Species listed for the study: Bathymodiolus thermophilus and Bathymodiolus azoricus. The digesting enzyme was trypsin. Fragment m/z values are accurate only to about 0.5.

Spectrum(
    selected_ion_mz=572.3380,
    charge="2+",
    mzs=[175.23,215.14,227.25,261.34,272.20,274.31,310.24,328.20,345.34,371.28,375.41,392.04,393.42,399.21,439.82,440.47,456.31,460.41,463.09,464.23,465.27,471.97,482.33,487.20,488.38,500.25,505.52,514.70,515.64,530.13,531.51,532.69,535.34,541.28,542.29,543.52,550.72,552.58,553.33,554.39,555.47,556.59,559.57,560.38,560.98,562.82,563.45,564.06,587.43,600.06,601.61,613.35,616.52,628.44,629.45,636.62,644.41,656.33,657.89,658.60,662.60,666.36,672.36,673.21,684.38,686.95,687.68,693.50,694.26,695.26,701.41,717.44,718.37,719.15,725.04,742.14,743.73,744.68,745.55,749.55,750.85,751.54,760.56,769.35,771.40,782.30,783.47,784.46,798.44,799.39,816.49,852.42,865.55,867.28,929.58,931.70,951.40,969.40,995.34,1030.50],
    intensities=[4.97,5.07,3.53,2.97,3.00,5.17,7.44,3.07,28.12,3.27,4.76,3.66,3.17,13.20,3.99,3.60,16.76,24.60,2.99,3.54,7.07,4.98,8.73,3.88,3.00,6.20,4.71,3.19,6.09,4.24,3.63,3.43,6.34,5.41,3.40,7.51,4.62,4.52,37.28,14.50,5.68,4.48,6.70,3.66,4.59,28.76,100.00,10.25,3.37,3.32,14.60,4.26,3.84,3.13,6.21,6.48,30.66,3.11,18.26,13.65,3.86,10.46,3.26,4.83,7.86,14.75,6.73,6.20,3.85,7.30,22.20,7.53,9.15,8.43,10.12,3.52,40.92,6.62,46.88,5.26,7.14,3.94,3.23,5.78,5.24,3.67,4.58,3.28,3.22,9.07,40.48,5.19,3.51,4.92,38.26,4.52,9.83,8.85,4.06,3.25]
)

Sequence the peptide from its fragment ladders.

The precursor sits at m/z 572.3380 with charge 2+, so the neutral mass is 1142.661 Da.

The y ladder begins at 19.018 (water plus a proton) and is read from the C-terminus:
y1 175.23: +156.21 = R
y2 274.31: +99.08 = V
y3 345.34: +71.03 = A
y4 460.41: +115.07 = D
y6 644.41: +184.00 = a gap (could be A + L/I, or P + S, in either order)
y7 745.55: +101.14 = T
y8 816.49: +70.94 = A
y9 929.58: +113.09 = L/I
MH+ minus the last y ion: 214.09 = a gap (could be D + V, or L/I + T, in either order)

b series read N-terminus first; origin at a proton (1.007):
b2 215.14: +214.13 = a gap (could be D + V, or L/I + T, in either order)
b4 399.21: +184.07 = a gap (could be A + L/I, or P + S, in either order)
b5 500.25: +101.04 = T
b7 684.38: +184.13 = a gap (could be A + L/I, or P + S, in either order)
b8 799.39: +115.01 = D
b10 969.40: +170.01 = a gap (could be A + V, or G + L/I, in either order)
The whole peptide (MH+ - H2O) lies 156.26 above the last b ion, matching R

So far the sequence reads [214.13]LAT[184.13]DAVR, with masses in place of the unread parts. L is written for L/I.

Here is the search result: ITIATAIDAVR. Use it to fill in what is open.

The gap of 214.13 is IT, calculated 214.132.
The gap of 184.13 is AI, calculated 184.121.
Calculated mass 1142.666 Da; observed 1142.661 Da.

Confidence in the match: secure
Interpreted peaks:
  563.45 precursor-H2O^2+
  745.55 y(7)
  816.49 y(8)
  929.58 y(9)
  553.33 b(6)-H2O
  644.41 y(6)
  345.34 y(3)
  460.41 y(4)
  456.31 y(9)-H2O^2+
  554.39 b(6)-H2O isotope
  399.21 b(4)
  666.36 b(7)-H2O
  951.40 b(10)-H2O
  799.39 b(8)
  969.40 b(10)
  482.33 b(5)-H2O
  684.38 b(7)
  310.24 b(3)-H2O
  500.25 b(5)
  274.31 y(2)
  215.14 b(2)
  175.23 y(1)
  371.28 a(4)
  798.44 y(8)-H2O